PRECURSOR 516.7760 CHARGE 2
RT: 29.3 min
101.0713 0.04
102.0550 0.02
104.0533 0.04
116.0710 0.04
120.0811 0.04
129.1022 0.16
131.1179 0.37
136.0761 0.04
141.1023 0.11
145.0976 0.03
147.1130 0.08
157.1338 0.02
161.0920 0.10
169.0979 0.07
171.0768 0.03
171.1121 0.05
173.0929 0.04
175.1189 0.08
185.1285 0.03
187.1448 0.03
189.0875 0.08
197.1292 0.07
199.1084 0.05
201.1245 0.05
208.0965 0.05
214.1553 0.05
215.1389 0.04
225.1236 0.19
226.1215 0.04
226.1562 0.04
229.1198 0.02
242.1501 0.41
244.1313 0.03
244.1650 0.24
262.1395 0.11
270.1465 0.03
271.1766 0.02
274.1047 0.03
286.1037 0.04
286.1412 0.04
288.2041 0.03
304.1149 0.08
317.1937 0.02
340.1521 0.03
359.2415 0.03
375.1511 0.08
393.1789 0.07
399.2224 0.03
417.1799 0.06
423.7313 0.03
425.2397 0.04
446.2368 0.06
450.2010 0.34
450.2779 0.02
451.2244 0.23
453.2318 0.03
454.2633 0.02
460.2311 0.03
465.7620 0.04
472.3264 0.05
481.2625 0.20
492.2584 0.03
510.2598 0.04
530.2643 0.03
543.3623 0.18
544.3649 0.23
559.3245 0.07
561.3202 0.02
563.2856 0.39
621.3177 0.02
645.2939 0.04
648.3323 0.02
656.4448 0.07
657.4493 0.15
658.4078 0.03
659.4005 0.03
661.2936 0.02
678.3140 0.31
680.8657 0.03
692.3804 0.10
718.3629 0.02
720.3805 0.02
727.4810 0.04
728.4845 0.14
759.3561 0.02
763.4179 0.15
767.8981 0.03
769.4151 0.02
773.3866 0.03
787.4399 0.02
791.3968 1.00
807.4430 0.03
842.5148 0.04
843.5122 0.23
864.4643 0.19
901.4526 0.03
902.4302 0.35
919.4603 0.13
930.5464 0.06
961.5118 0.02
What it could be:
#1 LQLDIGMDK [very strong, 99%]
PTMs: none | Precursor error: +5.1 ppm | Intensity explained: 48% | Cleavages seen: 8 of 8 | Source protein: DNA-directed RNA polymerase subunit beta (rpoB, F0RA30) | Position in protein: 369-377 | Organism: Cellulophaga lytica | Neutral mass: 1031.537 Da | Residues whose order the peaks leave open: none
Annotated peaks:
| m/z | ion |
|---|---|
| 101.0713 | immonium Q |
| 104.0533 | immonium M |
| 129.1022 | y1-18 |
| 147.1130 | y1 |
| 171.1121 | internal IG |
| 201.1245 | internal LD-28 |
| 214.1553 | a2 |
| 225.1236 | b2-17 |
| 229.1198 | internal LD |
| 242.1501 | b2 |
| 244.1313 | y2-18 |
| 262.1395 | y2 |
| 286.1412 | internal DIG |
| 393.1789 | y3 |
| 399.2224 | internal LDIG |
| 417.1799 | internal DIGM |
| 450.2010 | y4 |
| 451.2244 | y8-18^2 |
| 453.2318 | b4-17 |
| 460.2311 | y8^2 |
| 563.2856 | y5 |
| 678.3140 | y6 |
| 773.3866 | y7-18 |
| 791.3968 | y7 |
| 901.4526 | y8-18 |
| 902.4302 | y8-17 |
| 919.4603 | y8 |
Likely interfering peptide: TSDAIALALR, charge 2, m/z 515.80; its peaks: y1 175.1189, b2 189.0875, y2 288.2041, b3 304.1149, y3 359.2415, b4 375.1511, y4 472.3264, y5 543.3623, y6 656.4448, y7 727.4810, y8 842.5148

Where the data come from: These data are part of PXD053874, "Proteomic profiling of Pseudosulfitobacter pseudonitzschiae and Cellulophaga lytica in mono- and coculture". The study covers Cellulophaga lytica and Pseudosulfitobacter pseudonitzschiae. Sample conditions: material: cells from agar colonies; medium: RMAR agar (1.2% agar). The protease used was trypsin. The measurements used Orbitrap Exploris 480 as the mass spectrometer and HCD for fragmentation.